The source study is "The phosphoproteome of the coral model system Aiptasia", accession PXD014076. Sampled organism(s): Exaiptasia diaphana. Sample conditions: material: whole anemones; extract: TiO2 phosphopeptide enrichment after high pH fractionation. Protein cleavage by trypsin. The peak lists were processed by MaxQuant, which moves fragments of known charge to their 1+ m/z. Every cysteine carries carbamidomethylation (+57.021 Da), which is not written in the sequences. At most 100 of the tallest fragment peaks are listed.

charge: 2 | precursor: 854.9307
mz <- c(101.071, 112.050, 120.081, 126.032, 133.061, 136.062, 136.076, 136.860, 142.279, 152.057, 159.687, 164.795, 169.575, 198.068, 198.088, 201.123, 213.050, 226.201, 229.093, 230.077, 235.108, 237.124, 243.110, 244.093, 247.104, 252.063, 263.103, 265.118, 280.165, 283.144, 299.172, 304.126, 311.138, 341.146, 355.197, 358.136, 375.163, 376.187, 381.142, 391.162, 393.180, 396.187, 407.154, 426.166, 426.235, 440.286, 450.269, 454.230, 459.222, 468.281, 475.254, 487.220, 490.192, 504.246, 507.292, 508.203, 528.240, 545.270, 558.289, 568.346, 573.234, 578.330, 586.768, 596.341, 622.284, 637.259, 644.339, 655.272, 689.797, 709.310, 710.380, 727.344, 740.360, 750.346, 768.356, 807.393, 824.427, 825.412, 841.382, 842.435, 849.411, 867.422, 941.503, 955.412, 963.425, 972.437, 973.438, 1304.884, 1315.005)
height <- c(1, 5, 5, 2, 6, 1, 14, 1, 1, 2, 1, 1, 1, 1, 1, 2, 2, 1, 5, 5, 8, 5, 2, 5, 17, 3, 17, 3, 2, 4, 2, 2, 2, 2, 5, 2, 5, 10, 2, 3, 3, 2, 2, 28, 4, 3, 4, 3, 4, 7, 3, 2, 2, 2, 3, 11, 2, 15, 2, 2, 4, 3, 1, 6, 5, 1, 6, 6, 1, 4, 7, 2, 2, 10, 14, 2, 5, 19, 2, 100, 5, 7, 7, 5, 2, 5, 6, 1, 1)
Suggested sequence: TYQDFLVPTVGLGANN (almost certain, 99%)
Chemical formula: C77H117N19O25 | Mass error: +0.0 ppm | Bonds covered: 11 of 15 | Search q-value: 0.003 | Cleavage: one end was not made by the enzyme | Residues the ladder does not order: T1-Y2, P8-T9, G11-L12, G13-A14
Matched peaks:
101.071 immonium Q
120.081 immonium F
133.061 y1
136.076 immonium Y
201.123 int TV
229.093 y2-18
230.077 y2-17
235.108 int DF-28
237.124 a2
243.110 int GAN
244.093 int QD
247.104 y2
263.103 int DF
265.118 b2
299.172 int GLGA
355.197 int PTVG
358.136 y4-17
375.163 y4
376.187 int DFL
391.162 int QDF
393.180 b3
407.154 int YQD
468.281 int PTVGL
475.254 int DFLV
490.192 b4-18
504.246 int QDFL
508.203 b4
528.240 y6-17
545.270 y6
637.259 b5-18
644.339 y7
655.272 b5
740.360 a6
750.346 b6-18
768.356 b6
824.427 y9-18
825.412 y9-17
842.435 y9
849.411 b7-18
867.422 b7
941.503 y10